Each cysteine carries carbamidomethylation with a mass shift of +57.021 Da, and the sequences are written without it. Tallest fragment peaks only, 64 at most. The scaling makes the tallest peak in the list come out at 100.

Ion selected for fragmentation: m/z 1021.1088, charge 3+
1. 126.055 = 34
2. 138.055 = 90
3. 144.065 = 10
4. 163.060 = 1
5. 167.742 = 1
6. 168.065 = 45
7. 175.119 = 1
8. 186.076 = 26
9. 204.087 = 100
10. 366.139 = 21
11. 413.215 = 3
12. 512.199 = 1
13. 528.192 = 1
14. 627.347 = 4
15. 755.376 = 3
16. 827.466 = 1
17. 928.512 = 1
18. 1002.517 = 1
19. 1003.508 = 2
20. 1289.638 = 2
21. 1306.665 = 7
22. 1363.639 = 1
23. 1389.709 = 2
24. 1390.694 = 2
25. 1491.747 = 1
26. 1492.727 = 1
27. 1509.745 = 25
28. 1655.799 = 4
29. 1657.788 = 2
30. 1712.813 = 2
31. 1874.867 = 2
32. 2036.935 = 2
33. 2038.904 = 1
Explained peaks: y3 +HEK (413.215); y5 +TI (627.347); y7 +SI (827.466); y8 +T (928.512); HexNAc fragment (138.055); HexNAc fragment (144.065); HexNAc-2H2O (168.065); HexNAc-H2O (186.076); HexNAc (204.087); HexHexNAc (366.139); HexHexNAcFuc (512.199); Hex2HexNAc (528.192); Y1++ (755.376); Y0 (1306.665); Y1 (1509.745); Y1+Fuc (1655.799); Y2 (1712.813); Y3 (1874.867); Y4 (2036.935)
Putative IDs:
- TYNTSITIHEK plus an N-glycan near 1753 Da; its composition is open, taking the precursor as the M+2 isotope peak [90%]
Neutral mass: 3060.305 Da

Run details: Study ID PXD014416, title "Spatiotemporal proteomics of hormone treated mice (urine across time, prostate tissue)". In terms of species, the sample is from Mus musculus. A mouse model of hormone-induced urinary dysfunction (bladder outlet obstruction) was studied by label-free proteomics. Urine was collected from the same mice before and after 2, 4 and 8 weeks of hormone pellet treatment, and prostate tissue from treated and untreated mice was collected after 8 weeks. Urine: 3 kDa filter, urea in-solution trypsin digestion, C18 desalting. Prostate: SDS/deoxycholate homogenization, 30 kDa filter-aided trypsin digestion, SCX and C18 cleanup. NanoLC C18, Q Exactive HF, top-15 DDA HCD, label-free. Digestion protease: trypsin. The spectra were recorded with HCD fragmentation.